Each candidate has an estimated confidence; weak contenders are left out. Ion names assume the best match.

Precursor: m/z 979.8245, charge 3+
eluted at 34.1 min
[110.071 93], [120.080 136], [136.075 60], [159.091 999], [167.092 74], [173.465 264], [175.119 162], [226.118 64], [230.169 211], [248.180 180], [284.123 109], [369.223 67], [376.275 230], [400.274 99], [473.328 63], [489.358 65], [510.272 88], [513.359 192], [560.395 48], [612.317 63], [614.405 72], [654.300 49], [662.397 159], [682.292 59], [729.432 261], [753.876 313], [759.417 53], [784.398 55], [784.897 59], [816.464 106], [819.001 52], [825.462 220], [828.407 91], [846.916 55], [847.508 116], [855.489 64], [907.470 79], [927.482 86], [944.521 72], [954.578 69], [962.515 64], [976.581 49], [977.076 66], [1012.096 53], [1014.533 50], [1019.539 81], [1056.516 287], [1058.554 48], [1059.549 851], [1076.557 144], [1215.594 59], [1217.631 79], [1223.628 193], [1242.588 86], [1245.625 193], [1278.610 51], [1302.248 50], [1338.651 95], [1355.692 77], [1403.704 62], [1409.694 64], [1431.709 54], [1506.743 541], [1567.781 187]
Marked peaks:
- y1, 175.119
- y6, 662.397
- y7, 825.462
- y8, 1019.539
- y8^2, 510.272
- y9, 1076.557
- y10, 1223.628
- y10^2, 612.317
- y11, 1338.651
- y12, 1409.694
- y13, 1506.743
- y13^2, 753.876
- y14^2, 846.916
- b2, 400.274
- b3, 513.359
- b4, 614.405
- b5, 729.432
- b6, 816.464
- b7, 944.521
- b8, 1059.549
- b9, 1245.625
- b10, 1431.709
- a9, 1217.631
- a10, 1403.704
- internal-PAD, 284.123
- internal-PADFGH(cam), 682.292
- Imm-H, 110.071
- Imm-F, 120.080
- Imm-Y, 136.075
- Imm-W, 159.091
- tag ion, 230.169
Best hit: (tmt)-AVLTDSQDWWPADFGH(cam)YGGLFIR
Posterior probability: 0.75
Competing matches: none in contention
Measured neutral mass: 2936.452 Da

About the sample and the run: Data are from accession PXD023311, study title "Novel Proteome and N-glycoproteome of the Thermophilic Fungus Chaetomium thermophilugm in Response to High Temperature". The origin of the sample is Thermochaetoides thermophila. Conditions of this sample: strain: CGMCC 3.17990; material: mycelium; medium: CCM medium; time: 3 days growth; temperature: 30, 50 and 55 °C mixed in one TMT set; fraction: 14. Digestion protease: trypsin. Recorded with HCD fragmentation (instrument: Q Exactive Plus).